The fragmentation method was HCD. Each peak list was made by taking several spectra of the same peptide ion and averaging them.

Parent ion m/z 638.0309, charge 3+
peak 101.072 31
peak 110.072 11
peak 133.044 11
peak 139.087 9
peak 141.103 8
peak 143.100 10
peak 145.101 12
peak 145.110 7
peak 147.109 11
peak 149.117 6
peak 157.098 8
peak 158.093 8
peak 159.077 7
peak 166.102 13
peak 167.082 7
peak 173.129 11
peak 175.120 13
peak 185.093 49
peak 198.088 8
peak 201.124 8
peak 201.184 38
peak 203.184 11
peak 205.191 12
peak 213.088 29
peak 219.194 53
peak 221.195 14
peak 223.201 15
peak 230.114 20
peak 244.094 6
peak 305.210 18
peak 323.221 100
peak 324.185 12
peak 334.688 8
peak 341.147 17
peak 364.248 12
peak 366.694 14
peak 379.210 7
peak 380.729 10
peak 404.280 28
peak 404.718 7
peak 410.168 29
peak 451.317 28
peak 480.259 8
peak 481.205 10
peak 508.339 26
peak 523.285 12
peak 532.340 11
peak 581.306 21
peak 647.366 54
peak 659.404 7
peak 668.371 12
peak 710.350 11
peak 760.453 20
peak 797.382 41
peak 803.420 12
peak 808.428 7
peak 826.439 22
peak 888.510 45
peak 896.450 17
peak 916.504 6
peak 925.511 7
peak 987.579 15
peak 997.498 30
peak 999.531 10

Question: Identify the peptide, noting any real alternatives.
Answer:
1) (itraq8)-VQDLQVVGTC(cam)GK(itraq8) | near certain, 99%

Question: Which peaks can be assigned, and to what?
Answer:
imm Q	101.072
imm C(cam)	133.044
intact tag	305.210
y3^2	334.688
b1	404.280
y5-18^2	404.718
y1	451.317
y2	508.339
b2	532.340
b3	647.366
y3	668.371
b4	760.453
y5-18	808.428
y5	826.439
b5	888.510
y6	925.511
b6	987.579

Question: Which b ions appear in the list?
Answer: b1, b2, b3, b4, b5 and b6.